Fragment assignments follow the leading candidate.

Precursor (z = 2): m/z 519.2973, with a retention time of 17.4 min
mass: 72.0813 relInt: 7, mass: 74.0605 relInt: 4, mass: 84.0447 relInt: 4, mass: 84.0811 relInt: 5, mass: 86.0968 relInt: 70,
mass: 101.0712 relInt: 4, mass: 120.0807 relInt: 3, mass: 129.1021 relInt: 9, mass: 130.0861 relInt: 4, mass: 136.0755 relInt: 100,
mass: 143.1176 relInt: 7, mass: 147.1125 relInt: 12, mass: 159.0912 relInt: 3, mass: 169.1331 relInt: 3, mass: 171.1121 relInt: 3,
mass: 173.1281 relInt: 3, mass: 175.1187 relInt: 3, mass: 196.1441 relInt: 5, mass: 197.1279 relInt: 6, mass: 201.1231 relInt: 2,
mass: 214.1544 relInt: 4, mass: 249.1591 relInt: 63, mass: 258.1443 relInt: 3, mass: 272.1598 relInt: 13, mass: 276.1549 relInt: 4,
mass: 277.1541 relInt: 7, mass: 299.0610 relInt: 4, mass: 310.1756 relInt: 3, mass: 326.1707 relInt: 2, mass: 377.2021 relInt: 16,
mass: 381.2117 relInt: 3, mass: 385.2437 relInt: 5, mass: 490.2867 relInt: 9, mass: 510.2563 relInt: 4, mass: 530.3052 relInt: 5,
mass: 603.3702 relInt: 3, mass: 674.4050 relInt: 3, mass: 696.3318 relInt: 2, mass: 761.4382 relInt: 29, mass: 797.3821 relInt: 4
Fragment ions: 74.0605 T immonium | 84.0447 E-H2O immonium | 84.0811 K-NH3 immonium | 86.0968 L/I immonium | 129.1021 y1-H2O+ | 130.0861 y1-NH3+ | 136.0755 Y immonium | 147.1125 y1+ | 173.1281 internal IS-CO | 201.1231 internal IS | 249.1591 a2+ | 258.1443 y2-H2O+ | 272.1598 internal ISA | 276.1549 y2+ | 277.1541 b2+ | 377.2021 y3+ | 385.2437 internal ISAI | 490.2867 y4+ | 603.3702 y5+ | 674.4050 y6+ | 761.4382 y7+
First choice: YISAIITEK (prob. 99%)
Modifications: none | Molecular formula: C48H80N10O15 | Monoisotopic mass: 1036.5805 Da | Precursor error: -0.4 ppm | Protein: Methylthioribose-1-phosphate isomerase (mtnA, A3DD27) | Position in protein: 319-327 | Species: Acetivibrio thermocellus

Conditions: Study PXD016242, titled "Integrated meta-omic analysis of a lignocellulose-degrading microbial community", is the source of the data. Recorded for this sample: organism: SEM1b microbial consortium (Ruminiclostridium thermocellum, Coprothermobacter proteolyticus, Methanothermobacter thermautotrophicus and others); material: cells from culture; medium: spruce cellulose medium; time: 18 h. Digestion enzyme: trypsin. Acquired on Q Exactive with HCD.